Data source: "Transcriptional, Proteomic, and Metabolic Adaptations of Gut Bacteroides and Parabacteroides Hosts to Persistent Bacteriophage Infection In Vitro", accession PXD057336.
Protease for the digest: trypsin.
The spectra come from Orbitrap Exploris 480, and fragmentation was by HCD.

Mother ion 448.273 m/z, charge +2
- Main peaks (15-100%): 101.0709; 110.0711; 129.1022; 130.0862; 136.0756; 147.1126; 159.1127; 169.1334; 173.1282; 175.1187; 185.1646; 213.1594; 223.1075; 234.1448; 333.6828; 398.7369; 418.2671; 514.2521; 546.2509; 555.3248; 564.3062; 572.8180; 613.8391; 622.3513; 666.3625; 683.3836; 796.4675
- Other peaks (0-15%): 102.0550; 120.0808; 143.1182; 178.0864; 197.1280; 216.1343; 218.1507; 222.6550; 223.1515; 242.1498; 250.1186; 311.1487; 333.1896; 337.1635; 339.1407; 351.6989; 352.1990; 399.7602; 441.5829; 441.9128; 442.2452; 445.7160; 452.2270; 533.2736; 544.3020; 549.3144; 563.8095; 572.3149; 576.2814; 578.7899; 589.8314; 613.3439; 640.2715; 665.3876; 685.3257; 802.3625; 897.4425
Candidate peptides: {"VLQHAISK": "99%"}
Intensity explained: 46% | Backbone bonds with an ion: 7 of 7 | Measured neutral mass: 894.531 Da | Order not shown by the fragments: none
Peak labels:
- y1, 147.1126
- y2, 234.1448
- y4, 418.2671
- y5, 555.3248
- y6, 683.3836
- y7, 796.4675
- y7(2+), 398.7369
- b2, 213.1594
- b5, 549.3144
- y1-18, 129.1022
- y1-17, 130.0862
- y2-18, 216.1343
- y6-17, 666.3625
- y6-18(2+), 333.1896
- y6-17(2+), 333.6828
- a2, 185.1646
- internal QHA, 337.1635
- Imm-Q, 101.0709
- Imm-H, 110.0711